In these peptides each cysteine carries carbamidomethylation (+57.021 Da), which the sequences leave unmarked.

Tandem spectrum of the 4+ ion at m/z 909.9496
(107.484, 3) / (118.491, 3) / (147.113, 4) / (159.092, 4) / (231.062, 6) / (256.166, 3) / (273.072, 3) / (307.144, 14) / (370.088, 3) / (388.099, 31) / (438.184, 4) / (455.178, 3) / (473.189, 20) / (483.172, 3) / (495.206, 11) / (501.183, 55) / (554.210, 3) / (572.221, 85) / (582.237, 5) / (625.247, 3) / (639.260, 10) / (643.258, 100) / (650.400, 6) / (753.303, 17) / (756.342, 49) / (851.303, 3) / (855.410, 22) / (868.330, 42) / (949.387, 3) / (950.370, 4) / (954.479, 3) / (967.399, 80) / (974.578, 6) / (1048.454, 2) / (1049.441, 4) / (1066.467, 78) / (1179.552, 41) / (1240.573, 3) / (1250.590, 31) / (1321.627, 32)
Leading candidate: LEDQHGKPYFYNPEDSSVQWELPQVPIPAPR
P(correct): 50%
Not ruled out: -
Neutral mass: 3635.769 Da
Assignments: y6 (650.400), y9 +PQV (974.578), Imm-W (159.092)

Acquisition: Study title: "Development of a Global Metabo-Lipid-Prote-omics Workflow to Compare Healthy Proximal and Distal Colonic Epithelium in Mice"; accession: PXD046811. Sample from Mus musculus. Sample details: genotype: wild type; health: healthy. The protease used was trypsin. Instrument and fragmentation method: Q Exactive HF-X, HCD.